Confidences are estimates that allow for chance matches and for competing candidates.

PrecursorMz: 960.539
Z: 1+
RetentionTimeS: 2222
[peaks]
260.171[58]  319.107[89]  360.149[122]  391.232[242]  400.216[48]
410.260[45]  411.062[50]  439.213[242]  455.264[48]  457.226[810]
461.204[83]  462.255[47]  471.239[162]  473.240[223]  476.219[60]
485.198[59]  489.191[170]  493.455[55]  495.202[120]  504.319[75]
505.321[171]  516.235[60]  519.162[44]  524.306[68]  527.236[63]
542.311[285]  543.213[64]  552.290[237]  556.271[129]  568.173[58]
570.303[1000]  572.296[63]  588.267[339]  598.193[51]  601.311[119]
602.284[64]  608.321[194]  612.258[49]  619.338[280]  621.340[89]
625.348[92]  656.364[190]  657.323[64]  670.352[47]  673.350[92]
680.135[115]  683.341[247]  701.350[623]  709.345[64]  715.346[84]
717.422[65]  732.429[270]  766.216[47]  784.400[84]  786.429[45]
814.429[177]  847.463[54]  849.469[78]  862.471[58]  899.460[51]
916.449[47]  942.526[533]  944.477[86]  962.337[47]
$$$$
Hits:
- EVIDLMIK (99%)
Bonds covered: 6 of 7 | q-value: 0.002
Peak labels:
mz,ion
391.232,y3
504.319,y4
619.338,y5
732.429,y6
457.226,b4
570.303,b5
701.350,b6
814.429,b7
439.213,b4-H2O
552.290,b5-H2O
683.341,b6-H2O
542.311,a5
673.350,a6
786.429,a7
942.526,prec-H2O
473.240,internal IDLM

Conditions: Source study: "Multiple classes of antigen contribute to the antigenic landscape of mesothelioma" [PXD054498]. Source species: Homo sapiens. Sample conditions: material: pleural effusion cells; clinical group: epithelioid malignant pleural mesothelioma; extract: HLA class I peptides (W6/32 immunoprecipitation). Undigested sample; no protease applied. Source instrument: Bruker Daltonics timsTOF series.